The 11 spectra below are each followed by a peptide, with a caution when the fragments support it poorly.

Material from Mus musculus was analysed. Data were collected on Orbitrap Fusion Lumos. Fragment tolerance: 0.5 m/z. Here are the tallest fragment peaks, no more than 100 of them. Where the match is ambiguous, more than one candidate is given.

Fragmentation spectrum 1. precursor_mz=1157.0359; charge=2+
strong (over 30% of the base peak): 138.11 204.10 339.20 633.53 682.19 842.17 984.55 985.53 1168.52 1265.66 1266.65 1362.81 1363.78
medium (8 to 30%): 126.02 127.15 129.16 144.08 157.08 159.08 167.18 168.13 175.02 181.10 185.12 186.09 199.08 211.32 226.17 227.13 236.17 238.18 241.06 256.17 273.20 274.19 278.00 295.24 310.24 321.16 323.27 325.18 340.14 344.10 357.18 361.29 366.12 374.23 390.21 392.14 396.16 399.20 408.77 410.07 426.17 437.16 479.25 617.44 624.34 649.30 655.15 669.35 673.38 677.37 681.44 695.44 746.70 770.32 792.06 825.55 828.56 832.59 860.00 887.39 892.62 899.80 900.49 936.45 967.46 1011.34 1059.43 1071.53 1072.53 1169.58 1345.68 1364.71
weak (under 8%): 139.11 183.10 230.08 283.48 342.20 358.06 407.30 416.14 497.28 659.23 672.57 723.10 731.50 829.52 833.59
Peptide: ASPTGTPGTT(ph)PPPSPGGGVGGAAWR, probability 55% / ASPTGT(ph)PGTTPPPSPGGGVGGAAWR, probability 35%
The fragments leave the site open.
Taxon: Mus musculus; Precursor neutral mass: 2312.057 Da
Labelled peaks, taking the likeliest candidate: 157.08 = y1-18, 175.02 = y1, 238.18 = b3-18, 256.17 = b3, 339.20 = b4-18, 344.10 = y2-17, 357.18 = b4, 361.29 = y2, 396.16 = b5-18, 497.28 = b6-18, 617.44 = y6, 633.53 = y14(2+), 669.35 = b8, 682.19 = y15(2+), 770.32 = b9, 887.39 = y10, 967.46 = y11-17, 984.55 = y11, 985.53 = y11 M+1, 1071.53 = y12, 1168.52 = y13, 1169.58 = y13 M+1, 1265.66 = y14, 1266.65 = y14 M+1, 1345.68 = y15-17, 1362.81 = y15, 1363.78 = y15 M+1

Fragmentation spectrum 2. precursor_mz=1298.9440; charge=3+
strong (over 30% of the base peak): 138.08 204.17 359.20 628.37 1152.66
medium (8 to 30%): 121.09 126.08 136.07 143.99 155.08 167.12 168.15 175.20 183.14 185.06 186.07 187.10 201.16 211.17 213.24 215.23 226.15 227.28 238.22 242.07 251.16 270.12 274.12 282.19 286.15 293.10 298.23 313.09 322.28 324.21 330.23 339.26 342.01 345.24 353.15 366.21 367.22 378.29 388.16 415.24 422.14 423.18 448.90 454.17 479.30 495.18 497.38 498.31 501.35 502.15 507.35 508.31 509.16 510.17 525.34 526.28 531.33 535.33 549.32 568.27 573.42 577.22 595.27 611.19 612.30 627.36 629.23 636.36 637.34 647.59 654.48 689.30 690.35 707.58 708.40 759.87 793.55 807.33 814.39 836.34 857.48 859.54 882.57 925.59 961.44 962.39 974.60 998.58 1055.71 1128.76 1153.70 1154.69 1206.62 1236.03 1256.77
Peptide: none found
Precursor neutral mass: 3893.810 Da

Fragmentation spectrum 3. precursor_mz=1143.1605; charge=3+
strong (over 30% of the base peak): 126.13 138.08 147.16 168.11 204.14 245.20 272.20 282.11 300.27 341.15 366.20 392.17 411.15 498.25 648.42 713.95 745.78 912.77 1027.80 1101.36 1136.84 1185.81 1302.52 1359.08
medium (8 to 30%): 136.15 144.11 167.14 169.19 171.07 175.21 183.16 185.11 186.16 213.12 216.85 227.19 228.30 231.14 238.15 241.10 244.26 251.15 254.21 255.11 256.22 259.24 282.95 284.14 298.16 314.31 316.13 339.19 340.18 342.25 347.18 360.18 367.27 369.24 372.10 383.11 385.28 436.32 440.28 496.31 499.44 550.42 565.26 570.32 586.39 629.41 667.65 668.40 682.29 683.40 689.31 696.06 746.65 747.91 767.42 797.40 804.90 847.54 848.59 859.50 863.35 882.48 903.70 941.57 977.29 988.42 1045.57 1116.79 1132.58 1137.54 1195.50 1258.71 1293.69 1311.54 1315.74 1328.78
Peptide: ST(ph)EESLSEDAFTESELS(ph)PIREELLSSEPR, probability 30% / S(ph)TEESLSEDAFTESELS(ph)PIREELLSSEPR, probability 15% / ST(ph)EESLSEDAFTESELSPIREELLS(ph)SEPR, probability 15% / S(ph)TEESLSEDAFTESELSPIREELLS(ph)SEPR, probability 10%
The fragments leave the site open.
Precursor neutral mass: 3426.460 Da
Labelled peaks, taking the likeliest candidate: 171.07 = b2-98, 175.21 = y1, 241.10 = a2, 254.21 = y2-18, 272.20 = y2, 912.77 = y16-98(2+), 1027.80 = y18-98(2+), 1101.36 = y19-98(2+) or a10, 1185.81 = y20(2+), 1328.78 = y11

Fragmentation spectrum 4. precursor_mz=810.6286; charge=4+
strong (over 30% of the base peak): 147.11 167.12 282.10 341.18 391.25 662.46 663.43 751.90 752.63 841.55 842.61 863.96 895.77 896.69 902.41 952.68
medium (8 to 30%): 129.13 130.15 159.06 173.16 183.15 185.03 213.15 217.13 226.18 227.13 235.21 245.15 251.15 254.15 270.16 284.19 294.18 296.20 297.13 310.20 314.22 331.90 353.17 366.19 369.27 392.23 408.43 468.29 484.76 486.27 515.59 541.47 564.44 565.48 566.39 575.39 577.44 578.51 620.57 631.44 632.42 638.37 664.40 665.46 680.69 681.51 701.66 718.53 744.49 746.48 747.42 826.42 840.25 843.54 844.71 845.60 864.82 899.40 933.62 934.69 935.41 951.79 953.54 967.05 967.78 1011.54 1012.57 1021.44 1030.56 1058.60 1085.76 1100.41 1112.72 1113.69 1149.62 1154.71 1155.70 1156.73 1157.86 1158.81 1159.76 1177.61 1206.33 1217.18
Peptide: ASLS(ph)PDASDFEHITADTPSRPLSATSNPFK, probability 85% / ASLSPDAS(ph)DFEHITADTPSRPLSATSNPFK, probability 5%
The fragments leave the site open.
Taxon: Mus musculus; Precursor neutral mass: 3238.485 Da; Order not shown by the fragments: A1-S2, L3-P5, A7-D9, F10-I13, T14-D16, T17-N27
Labelled peaks, taking the likeliest candidate: 129.13 = y1-18, 147.11 = y1, 159.06 = b2, 254.15 = b3-18, 294.18 = y2, 341.18 = b4-98, 391.25 = y3, 392.23 = y3 M+1, 751.90 = y14(2+), 826.42 = b9-98 or b23(3+), 863.96 = y24(3+), 895.77 = y17(2+), 902.41 = y25(3+), 1158.81 = y21(2+)

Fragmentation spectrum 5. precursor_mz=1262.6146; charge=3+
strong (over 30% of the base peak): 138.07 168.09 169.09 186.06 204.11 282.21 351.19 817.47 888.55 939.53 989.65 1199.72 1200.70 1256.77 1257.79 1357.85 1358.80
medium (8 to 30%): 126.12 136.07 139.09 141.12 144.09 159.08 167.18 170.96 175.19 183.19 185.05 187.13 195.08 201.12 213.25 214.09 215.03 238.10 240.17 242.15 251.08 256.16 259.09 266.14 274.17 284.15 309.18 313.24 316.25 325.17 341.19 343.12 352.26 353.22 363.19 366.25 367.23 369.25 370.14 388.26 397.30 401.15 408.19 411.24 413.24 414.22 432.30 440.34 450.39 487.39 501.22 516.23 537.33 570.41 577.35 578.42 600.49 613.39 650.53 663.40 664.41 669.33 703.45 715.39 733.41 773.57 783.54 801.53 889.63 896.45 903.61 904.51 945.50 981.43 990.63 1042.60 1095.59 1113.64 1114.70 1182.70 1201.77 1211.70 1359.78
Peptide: TTAGTYSSPPPASYSTLQAPALS(ph)VTGPITANSEQIAR, probability 45% / TTAGTYSS(ph)PPPASYSTLQAPALSVTGPITANSEQIAR, probability 25% / TTAGTYS(ph)SPPPASYSTLQAPALSVTGPITANSEQIAR, probability 5%
The fragments leave the site open.
Precursor neutral mass: 3784.822 Da
Labelled peaks, taking the likeliest candidate: 136.07 = immonium Y, 175.19 = y1, 256.16 = b3-18, 274.17 = b3, 313.24 = b4-18, 432.30 = b5, 487.39 = y4, 577.35 = b6-18, 664.41 = b7-18, 703.45 = y6, 817.47 = y7, 888.55 = y8, 889.63 = y8 M+1, 939.53 = y19-98(2+), 945.50 = b10-18, 989.65 = y9, 990.63 = y9 M+1, 1042.60 = b11-18, 1113.64 = b12-18, 1182.70 = y11-17, 1199.72 = y11, 1200.70 = y11 M+1, 1256.77 = y12, 1257.79 = y12 M+1, 1357.85 = y13, 1358.80 = y13 M+1

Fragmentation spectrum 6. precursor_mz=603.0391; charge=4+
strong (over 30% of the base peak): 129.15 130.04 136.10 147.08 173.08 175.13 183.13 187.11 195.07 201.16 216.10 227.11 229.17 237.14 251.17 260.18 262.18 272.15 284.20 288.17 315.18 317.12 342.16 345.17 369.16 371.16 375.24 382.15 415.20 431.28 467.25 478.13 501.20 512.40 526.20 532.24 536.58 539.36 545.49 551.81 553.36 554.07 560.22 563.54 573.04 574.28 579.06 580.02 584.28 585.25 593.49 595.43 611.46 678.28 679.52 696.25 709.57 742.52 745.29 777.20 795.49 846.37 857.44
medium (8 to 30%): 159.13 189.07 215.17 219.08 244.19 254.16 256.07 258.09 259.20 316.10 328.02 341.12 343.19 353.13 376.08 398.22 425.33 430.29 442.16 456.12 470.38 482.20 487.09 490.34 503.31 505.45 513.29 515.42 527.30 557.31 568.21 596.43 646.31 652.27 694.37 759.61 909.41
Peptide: no peptide assigned
Precursor neutral mass: 2408.127 Da

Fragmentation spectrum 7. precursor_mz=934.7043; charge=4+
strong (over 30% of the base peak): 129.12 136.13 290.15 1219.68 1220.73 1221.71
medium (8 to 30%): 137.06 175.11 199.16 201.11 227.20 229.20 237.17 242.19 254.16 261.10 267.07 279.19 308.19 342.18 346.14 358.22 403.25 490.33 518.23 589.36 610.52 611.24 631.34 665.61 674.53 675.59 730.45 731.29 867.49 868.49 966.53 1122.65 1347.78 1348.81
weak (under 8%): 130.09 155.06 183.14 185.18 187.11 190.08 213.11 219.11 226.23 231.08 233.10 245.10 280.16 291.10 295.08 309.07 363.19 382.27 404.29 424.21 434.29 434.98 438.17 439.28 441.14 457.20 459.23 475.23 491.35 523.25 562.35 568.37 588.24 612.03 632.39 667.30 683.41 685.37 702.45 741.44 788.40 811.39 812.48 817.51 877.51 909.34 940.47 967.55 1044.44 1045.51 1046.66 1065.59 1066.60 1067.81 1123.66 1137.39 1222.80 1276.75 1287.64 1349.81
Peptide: GSYMEVEDNRS(ph)QVETEDLILKPGVVHVIDIDR, probability 60% / GSYMEVEDNRSQVET(ph)EDLILKPGVVHVIDIDR, probability 35%
The fragments leave the site open.
Taxon: Mus musculus; Precursor neutral mass: 3734.788 Da
Labelled peaks, taking the likeliest candidate: 136.13 = immonium Y, 175.11 = y1, 290.15 = y2, 308.19 = b3, 403.25 = y3, 404.29 = y3 M+1, 434.29 = y7(2+), 518.23 = y4, 610.52 = y11(2+), 631.34 = y5, 632.39 = y5 M+1, 667.30 = b6, 674.53 = y12(2+), 730.45 = y6, 731.29 = y6 M+1, 788.40 = b13(2+), 867.49 = y7, 868.49 = y7 M+1, 966.53 = y8, 967.55 = y8 M+1, 1065.59 = y9, 1122.65 = y10, 1123.66 = y10 M+1, 1219.68 = y11, 1220.73 = y11 M+1, 1347.78 = y12, 1348.81 = y12 M+1

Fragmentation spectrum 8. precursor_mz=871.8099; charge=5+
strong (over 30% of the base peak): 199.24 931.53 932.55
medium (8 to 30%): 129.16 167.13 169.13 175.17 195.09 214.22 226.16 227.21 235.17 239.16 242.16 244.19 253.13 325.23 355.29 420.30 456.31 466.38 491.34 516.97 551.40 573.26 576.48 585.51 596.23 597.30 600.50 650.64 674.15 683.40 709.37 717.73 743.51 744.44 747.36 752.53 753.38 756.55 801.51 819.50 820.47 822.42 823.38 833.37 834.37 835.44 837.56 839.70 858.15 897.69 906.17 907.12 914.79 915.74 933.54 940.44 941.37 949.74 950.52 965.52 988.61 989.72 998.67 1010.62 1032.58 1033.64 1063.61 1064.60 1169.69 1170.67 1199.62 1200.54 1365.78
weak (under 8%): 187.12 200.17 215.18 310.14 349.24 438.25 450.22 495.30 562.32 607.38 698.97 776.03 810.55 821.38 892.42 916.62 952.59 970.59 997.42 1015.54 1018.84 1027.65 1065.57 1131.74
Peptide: LLQLTLEHDPHDSLGHGPVSDPS(ph)PLSS(ph)PVHTPSGQAASSAR, probability 50% / LLQLTLEHDPHDSLGHGPVSDPSPLS(ph)S(ph)PVHTPSGQAASSAR, probability 40%
The fragments leave the site open.
Taxon: Mus musculus; Precursor neutral mass: 4354.013 Da
Labelled peaks, taking the likeliest candidate: 167.13 = y3(2+), 175.17 = y1, 199.24 = a2, 227.21 = b2, 355.29 = b3, 420.30 = y4, 491.34 = y5, 516.97 = y11(2+), 551.40 = b5-18, 562.32 = y6, 585.51 = y12(2+), 683.40 = y14(2+), 747.36 = y8, 810.55 = y16(2+), 834.37 = y9, 835.44 = b15(2+), 931.53 = y10, 932.55 = y10 M+1, 998.67 = y20-98(2+), 1015.54 = y11-17, 1032.58 = y11, 1033.64 = y11 M+1, 1063.61 = b9, 1064.60 = b9 M+1, 1131.74 = b21(2+), 1169.69 = y12, 1365.78 = y14

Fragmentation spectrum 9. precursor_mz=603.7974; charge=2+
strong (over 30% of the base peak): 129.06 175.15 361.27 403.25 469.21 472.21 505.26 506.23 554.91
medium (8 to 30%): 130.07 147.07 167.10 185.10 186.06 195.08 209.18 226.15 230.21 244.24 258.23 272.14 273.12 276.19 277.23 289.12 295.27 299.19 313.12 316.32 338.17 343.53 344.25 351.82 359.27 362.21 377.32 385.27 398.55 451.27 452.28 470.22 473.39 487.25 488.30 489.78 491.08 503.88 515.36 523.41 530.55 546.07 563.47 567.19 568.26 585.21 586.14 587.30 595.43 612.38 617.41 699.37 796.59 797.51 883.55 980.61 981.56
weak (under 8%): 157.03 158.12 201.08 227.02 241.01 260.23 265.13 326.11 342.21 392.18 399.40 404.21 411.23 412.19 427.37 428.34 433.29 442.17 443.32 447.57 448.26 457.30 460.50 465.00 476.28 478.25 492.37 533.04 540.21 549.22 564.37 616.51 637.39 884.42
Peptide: KPSPSAS(ph)PTVR, probability 95%
Taxon: Mus musculus; Precursor neutral mass: 1205.580 Da; Order not shown by the fragments: K1-P2, P4-S7, P8-V10
Labelled peaks: 157.03 = y1-18, 175.15 = y1, 209.18 = b2-17, 226.15 = b2, 295.27 = b3-18, 313.12 = b3, 392.18 = b4-18, 472.21 = y4, 473.39 = y4 M+1, 554.91 = precursor-98(2+), 612.38 = y6-98, 637.39 = b7-98, 699.37 = y7-98, 883.55 = y9-98, 884.42 = y9-98 M+1, 980.61 = y10-98

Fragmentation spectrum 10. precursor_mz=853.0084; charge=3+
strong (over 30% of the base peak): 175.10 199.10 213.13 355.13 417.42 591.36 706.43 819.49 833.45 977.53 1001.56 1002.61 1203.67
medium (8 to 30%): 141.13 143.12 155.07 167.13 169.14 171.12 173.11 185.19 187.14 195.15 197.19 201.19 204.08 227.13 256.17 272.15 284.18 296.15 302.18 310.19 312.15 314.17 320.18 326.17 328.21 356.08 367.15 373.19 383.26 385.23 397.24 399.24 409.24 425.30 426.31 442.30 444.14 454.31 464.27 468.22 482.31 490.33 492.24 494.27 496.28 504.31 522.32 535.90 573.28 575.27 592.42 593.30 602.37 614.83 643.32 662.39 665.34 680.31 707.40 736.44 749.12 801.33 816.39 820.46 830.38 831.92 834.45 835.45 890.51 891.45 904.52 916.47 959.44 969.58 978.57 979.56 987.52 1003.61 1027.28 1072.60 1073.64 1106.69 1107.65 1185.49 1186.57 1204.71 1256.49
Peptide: TGPGEDEDGEDT(ph)APESALDTSLDR, probability 90% / T(ph)GPGEDEDGEDTAPESALDTSLDR, probability 5%
The fragments leave the site open.
Taxon: Mus musculus; Precursor neutral mass: 2556.003 Da; Order not shown by the fragments: T1-P3, G4-E5, D6-D8, G9-A13, S21-D23
Labelled peaks, taking the likeliest candidate: 141.13 = b2-18, 175.10 = y1, 256.17 = b3, 272.15 = y2-18, 385.23 = y3-18, 442.30 = b5, 490.33 = y4, 591.36 = y5, 592.42 = y5 M+1, 593.30 = b12-98(2+), 706.43 = y6, 707.40 = y6 M+1, 801.33 = b8, 819.49 = y7, 890.51 = y8, 891.45 = y8 M+1, 959.44 = a10 or y9-18, 977.53 = y9, 978.57 = y9 M+1, 1106.69 = y10, 1107.65 = y10 M+1, 1185.49 = b12-98, 1203.67 = y11, 1204.71 = y11 M+1, 1256.49 = b13-98

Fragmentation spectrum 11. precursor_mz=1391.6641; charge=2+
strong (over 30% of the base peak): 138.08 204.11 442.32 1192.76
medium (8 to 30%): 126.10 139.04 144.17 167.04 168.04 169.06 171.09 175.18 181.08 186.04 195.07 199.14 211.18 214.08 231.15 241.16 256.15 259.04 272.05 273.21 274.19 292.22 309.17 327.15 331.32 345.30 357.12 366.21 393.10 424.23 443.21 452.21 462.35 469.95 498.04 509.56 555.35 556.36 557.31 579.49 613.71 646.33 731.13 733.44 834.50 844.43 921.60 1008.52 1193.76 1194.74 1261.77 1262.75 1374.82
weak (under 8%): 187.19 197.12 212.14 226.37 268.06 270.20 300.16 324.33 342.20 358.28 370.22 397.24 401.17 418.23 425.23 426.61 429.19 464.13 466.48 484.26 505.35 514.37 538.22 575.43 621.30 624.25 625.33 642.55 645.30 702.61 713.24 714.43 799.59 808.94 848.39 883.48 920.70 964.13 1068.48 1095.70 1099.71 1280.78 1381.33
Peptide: no confident match
Precursor neutral mass: 2781.314 Da